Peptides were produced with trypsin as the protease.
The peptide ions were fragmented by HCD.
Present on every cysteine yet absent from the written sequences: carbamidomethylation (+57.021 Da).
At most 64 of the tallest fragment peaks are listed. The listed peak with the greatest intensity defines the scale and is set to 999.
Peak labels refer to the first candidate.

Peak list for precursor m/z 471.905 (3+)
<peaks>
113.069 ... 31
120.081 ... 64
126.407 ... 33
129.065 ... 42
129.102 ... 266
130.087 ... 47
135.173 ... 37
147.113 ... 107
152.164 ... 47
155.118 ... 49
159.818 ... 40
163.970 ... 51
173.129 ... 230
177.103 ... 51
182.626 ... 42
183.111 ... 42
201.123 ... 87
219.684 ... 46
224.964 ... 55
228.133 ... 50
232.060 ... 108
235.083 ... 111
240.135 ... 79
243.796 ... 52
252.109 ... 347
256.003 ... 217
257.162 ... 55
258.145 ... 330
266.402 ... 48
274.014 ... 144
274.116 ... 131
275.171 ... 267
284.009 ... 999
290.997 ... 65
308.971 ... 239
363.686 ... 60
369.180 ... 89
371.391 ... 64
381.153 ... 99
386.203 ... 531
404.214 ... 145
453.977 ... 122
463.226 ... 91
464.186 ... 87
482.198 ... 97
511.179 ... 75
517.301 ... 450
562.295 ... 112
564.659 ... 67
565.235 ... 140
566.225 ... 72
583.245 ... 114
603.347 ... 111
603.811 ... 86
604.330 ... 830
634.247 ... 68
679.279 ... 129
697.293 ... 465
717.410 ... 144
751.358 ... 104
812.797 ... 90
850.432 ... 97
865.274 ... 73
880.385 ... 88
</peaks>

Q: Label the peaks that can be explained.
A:
147.113  y1 +K
275.171  y2 +Q
404.214  y3 +Q(deam)
517.301  y4 +I
604.330  y5 +S
717.410  y6 +L
252.109  b2 +NH
381.153  b3 +E
482.198  b4 +T
583.245  b5 +T
697.293  b6 +N
129.102  y1-H2O
130.087  y1-NH3
257.162  y2-H2O
258.145  y2-NH3
386.203  y3-H2O
235.083  b2-NH3
464.186  b4-H2O
565.235  b5-H2O
566.225  b5-NH3
679.279  b6-H2O
880.385  b8-NH3
173.129  internal LS-CO
183.111  internal LS-H2O
201.123  internal LS
228.133  internal NL

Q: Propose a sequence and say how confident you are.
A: NHETTNLSIQ(deam)QK
How sure: 0.99

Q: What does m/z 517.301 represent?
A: At m/z 517.301: y4, corresponding to the last 4 residues (IQQK), charge 1+.

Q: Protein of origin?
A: Sentrin-specific protease 6 (SENP6, Q9GZR1), residues 725 to 736.